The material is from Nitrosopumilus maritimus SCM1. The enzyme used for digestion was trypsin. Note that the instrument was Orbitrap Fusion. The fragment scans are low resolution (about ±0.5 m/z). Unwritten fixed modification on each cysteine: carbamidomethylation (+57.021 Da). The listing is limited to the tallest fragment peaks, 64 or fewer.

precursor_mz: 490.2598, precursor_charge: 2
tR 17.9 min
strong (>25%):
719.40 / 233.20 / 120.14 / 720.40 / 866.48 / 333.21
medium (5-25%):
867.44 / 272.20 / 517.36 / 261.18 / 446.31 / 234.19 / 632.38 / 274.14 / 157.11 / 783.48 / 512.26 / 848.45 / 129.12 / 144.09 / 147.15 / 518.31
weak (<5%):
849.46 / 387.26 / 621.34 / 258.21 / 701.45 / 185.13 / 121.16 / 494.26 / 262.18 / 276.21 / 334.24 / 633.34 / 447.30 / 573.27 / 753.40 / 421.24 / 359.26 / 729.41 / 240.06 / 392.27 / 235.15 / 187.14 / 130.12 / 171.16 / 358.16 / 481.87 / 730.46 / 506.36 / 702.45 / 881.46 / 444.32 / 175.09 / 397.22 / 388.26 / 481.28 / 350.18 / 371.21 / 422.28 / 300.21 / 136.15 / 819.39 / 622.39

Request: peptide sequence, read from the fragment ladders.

The precursor ion (m/z 490.2598, charge 2+) has a neutral mass of 978.505 Da.

Series: y; read from: C-terminus; start: water plus a proton (19.018):
y1 147.15: +128.13 = K/Q
y2 276.21: +129.06 = E
y3 333.21: +57.00 = G
y4 446.31: +113.10 = L/I
y5 517.36: +71.05 = A
y6 632.38: +115.02 = D
y7 719.40: +87.02 = S
y8 866.48: +147.08 = F
Difference between MH+ and the last y ion: 113.03 = L/I

We match the spectrum to LFSDAIGEK, calculated mass 978.502 Da. These steps cannot tell L from I or K from Q.

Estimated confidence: secure
Assignments:
| m/z | ion |
|---|---|
| 719.40 | y7 |
| 233.20 | a2 |
| 120.14 | imm(F) |
| 720.40 | y7 M+1 |
| 866.48 | y8 |
| 333.21 | y3 |
| 867.44 | y8 M+1 |
| 517.36 | y5 |
| 261.18 | b2 |
| 446.31 | y4 |
| 632.38 | y6 |
| 848.45 | y8-H2O |
| 129.12 | y1-H2O |
| 147.15 | y1 |
| 518.31 | y5 M+1 |
| 258.21 | y2-H2O |
| 701.45 | y7-H2O |
| 276.21 | y2 |
| 633.34 | y6 M+1 |
| 447.30 | y4 M+1 |